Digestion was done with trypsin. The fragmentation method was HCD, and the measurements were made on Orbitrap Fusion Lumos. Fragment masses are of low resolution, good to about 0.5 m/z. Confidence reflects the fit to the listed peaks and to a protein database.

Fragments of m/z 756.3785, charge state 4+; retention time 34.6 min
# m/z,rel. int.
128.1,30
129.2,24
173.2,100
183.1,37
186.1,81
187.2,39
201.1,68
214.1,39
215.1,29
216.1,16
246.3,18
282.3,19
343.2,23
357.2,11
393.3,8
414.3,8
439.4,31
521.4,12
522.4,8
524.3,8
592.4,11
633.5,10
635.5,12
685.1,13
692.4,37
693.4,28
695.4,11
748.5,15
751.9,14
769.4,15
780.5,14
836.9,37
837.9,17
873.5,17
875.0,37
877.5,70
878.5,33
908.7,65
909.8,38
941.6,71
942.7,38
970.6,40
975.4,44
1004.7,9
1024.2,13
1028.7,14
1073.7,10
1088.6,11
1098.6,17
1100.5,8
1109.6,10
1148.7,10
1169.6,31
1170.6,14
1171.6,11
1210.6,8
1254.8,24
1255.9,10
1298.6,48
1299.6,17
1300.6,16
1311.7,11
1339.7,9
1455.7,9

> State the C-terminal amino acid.
It is lysine (K).

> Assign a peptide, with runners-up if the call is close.
VTVTNPDTGRYVHKDETMTPSTAFQVK (confidence 99%)

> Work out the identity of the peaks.
a2 = 173.2, b2-18 = 183.1, b2 = 201.1, y2 = 246.3, b3-18 = 282.3, y3-17 = 357.2, y8^2 = 439.4, y4 = 521.4, y5 = 592.4, b20^3 = 748.5, prec-18^4 = 751.9, y7 = 780.5, y22^3 = 836.9, y23^3 = 875.0, y8 = 877.5, y8+i = 878.5, y24^3 = 908.7, y25^3 = 941.6, y26^3 = 975.4, b19^2 = 1073.7, y10 = 1109.6, y20^2 = 1148.7, y11 = 1210.6, y22^2 = 1254.8, y23^2 = 1311.7, y12 = 1339.7

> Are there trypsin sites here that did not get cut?
2, located after R10 and K14.

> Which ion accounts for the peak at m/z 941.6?
The annotation at m/z 941.6 is y25^3, which stands for the last 25 residues (VTNPDTGRYVHKDETMTPSTAFQVK), charge 3+.